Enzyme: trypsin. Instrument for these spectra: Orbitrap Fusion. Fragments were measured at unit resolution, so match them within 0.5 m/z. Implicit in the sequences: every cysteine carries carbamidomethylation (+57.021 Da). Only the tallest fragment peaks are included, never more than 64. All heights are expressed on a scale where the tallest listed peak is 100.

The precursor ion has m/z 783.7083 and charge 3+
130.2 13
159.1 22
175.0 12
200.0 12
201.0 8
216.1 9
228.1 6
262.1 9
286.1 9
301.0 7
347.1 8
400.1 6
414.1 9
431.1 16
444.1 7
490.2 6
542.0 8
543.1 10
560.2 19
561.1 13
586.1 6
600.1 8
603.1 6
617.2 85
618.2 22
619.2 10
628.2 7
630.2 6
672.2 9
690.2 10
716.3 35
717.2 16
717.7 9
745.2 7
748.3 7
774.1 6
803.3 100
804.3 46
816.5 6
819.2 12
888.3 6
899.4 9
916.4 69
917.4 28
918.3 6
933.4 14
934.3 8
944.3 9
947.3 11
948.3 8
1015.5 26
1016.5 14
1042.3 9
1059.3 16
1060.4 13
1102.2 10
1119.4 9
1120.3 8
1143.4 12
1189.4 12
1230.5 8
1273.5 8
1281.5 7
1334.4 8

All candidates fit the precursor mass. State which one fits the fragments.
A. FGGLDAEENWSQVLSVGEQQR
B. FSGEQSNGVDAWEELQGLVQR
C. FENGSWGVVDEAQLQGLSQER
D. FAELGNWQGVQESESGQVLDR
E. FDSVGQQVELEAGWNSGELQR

(A)
Series b and y, matched ions: 19 for A, 1 for B, 2 for C, 8 for D and 3 for E.

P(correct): 99%
Peak annotations:
175.0 y1
431.1 y3
216.1 y3^2
560.2 y4
617.2 y5
716.3 y6
803.3 y7
916.4 y8
1015.5 y9
1143.4 y10
1230.5 y11
262.1 b3
490.2 b5
690.2 b7
819.2 b8
933.4 b9
1119.4 b10
1334.4 b12
717.7 b13^2
286.1 y2-NH3
414.1 y3-NH3
600.1 y5-NH3
899.4 y8-NH3
672.2 b7-H2O
1189.4 b11-NH3
347.1 a4
543.1 b6-H2O or y4-NH3
159.1 imm(W)
618.2 y5+i
804.3 y7+i
917.4 y8+i
934.3 b9+i
1016.5 y9+i
1120.3 b10+i